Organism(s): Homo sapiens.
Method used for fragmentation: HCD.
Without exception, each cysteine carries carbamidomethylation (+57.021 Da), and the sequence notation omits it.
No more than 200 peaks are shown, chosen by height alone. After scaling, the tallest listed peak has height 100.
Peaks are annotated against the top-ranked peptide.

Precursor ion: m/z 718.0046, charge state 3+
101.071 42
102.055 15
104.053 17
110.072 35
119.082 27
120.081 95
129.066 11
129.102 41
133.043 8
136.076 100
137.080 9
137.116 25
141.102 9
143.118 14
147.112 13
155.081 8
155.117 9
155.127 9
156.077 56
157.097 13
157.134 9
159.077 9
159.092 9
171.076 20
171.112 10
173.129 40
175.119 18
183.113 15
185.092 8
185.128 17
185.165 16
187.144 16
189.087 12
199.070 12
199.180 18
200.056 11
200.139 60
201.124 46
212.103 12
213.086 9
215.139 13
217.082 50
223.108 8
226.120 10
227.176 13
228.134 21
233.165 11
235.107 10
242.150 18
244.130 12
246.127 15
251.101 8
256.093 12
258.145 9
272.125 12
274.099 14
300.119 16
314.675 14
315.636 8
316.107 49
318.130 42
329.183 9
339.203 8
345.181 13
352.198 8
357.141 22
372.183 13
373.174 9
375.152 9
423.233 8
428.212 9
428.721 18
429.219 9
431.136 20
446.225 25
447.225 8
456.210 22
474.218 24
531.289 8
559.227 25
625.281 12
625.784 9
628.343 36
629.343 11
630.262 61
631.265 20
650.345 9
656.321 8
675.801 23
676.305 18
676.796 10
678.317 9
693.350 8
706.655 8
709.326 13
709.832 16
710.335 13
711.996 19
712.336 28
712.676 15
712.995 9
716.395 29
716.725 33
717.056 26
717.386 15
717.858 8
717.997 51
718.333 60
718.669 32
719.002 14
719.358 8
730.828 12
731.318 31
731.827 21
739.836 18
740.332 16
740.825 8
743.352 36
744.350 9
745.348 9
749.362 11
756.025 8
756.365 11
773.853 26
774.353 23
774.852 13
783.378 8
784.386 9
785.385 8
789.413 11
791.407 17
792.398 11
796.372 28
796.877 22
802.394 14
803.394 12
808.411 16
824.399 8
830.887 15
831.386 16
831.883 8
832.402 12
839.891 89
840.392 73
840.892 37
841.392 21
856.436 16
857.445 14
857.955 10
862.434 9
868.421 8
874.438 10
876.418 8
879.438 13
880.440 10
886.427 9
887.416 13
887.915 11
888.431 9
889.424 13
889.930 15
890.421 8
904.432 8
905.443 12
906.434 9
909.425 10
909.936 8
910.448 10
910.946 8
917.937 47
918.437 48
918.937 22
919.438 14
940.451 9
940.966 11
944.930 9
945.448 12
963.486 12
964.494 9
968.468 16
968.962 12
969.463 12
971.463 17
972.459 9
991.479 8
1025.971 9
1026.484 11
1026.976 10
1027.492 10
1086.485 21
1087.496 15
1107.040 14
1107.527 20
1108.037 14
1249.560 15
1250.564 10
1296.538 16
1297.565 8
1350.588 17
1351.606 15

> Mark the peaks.
156.077 y1 +H, 316.107 y2 +C, 431.136 y3 +D, 559.227 y4 +K, 630.262 y5 +A, 315.636 y5(2+), 743.352 y6 +L, 372.183 y6(2+), 856.436 y7 +L, 428.721 y7(2+), 971.463 y8 +D, 1086.485 y9 +D, 1249.560 y10 +Y, 625.281 y10(2+), 1350.588 y11 +T, 675.801 y11(2+), 739.836 y12(2+) +Q, 796.372 y13(2+) +L, 839.891 y14(2+) +S, 889.424 y15(2+) +V, 917.937 y16(2+) +G, 968.468 y17(2+) +T, 1025.971 y18(2+) +D, 217.082 b2 +TD, 318.130 b3 +T, 375.152 b4 +G, 474.218 b5 +V, 802.394 b8 +SLQ, 730.828 y12-18(2+), 731.318 y12-17(2+), 830.887 y14-18(2+), 909.425 y16-17(2+), 199.070 b2-18, 300.119 b3-18, 357.141 b4-18, 456.210 b5-18, 656.321 b7-18, 784.386 b8-18, 886.427 b9-17, 189.087 a2, 446.225 a5, 711.996 precursor-18(3+), 717.997 precursor(3+), 129.102 int GV-28, 157.097 int GV, 157.134 int LA-28, 159.077 int TG, 173.129 int SL-28, 183.113 int SL-18, 185.128 int LA, 199.180 int LL-28, 200.139 int AK, 201.124 int SL, 227.176 int LL, 242.150 int LQ, 244.130 int KD, 258.145 int TGV, 329.183 int SLQ, 373.174 int DTGV, 101.071 immonium Q, 110.072 immonium H, 133.043 immonium C(cam), 136.076 immonium Y, 137.080 immonium Y isotope, 429.219 y7(2+) isotope, 447.225 a5 isotope, 625.784 y10(2+) isotope, 631.265 y5 isotope, 676.305 y11(2+) isotope, 712.336 precursor-18(3+) isotope, 712.676 precursor-18(3+) 2nd isotope, 718.333 precursor(3+) isotope, 718.669 precursor(3+) 2nd isotope, 719.002 precursor(3+) 3rd isotope, 740.332 y12(2+) isotope, 744.350 y6 isotope, 785.385 b8-18 isotope, 796.877 y13(2+) isotope, 803.394 b8 isotope, 831.386 y14-18(2+) isotope, 831.883 y14-18(2+) 2nd isotope, 840.392 y14(2+) isotope, 840.892 y14(2+) 2nd isotope, 841.392 y14(2+) 3rd isotope, 857.445 y7 isotope, 889.930 y15(2+) isotope, 918.437 y16(2+) isotope, 918.937 y16(2+) 2nd isotope, 919.438 y16(2+) 3rd isotope, 968.962 y17(2+) isotope, 969.463 y17(2+) 2nd isotope, 972.459 y8 isotope, 1087.496 y9 isotope, 1250.564 y10 isotope

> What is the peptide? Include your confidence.
1. TDTGVSLQTYDDLLAKDCH	almost certain

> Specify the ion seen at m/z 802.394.
The peak at m/z 802.394 belongs to b8, i.e. the first 8 residues (TDTGVSLQ), charge 1+.

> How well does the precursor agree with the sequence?
The mass error is +6.0 ppm, as the calculated m/z is 718.0003.